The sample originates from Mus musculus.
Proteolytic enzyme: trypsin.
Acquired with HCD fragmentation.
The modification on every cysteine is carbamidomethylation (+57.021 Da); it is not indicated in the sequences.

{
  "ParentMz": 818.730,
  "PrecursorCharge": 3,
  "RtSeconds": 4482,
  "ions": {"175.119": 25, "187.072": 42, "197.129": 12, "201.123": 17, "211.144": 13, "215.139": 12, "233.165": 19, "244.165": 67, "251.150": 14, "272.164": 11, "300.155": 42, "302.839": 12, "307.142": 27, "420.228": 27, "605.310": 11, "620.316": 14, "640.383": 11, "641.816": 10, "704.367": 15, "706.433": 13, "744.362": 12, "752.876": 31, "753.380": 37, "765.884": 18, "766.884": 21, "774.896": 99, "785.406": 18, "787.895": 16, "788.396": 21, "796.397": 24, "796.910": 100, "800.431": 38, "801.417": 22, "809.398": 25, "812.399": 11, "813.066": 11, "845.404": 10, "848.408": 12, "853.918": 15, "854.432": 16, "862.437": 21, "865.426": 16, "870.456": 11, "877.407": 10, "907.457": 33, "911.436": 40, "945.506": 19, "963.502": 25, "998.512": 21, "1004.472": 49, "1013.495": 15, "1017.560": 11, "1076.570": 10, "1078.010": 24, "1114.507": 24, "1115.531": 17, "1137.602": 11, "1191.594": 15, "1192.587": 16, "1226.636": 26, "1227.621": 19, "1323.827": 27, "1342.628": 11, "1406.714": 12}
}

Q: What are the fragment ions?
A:
307.142 y2 +CK
420.228 y3 +L
862.437 y7
963.502 y8 +T
1076.570 y9 +L
1191.594 y10 +D
1406.714 y12 +SK
796.397 y14^2 +GQ
853.918 y15^2 +D
911.436 y16^2 +D
1004.472 y17^2 +W
1078.010 y18^2 +F
187.072 b2 +GE
300.155 b3 +L
744.362 y6-NH3
845.404 y7-NH3
787.895 y14-NH3^2
272.164 a3
788.396 y14-NH3^2 isotope

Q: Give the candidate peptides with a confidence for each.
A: GELFWDDGQSKDLTTNNILCK (probable, 90%)

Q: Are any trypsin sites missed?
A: Yes, 1: after K11.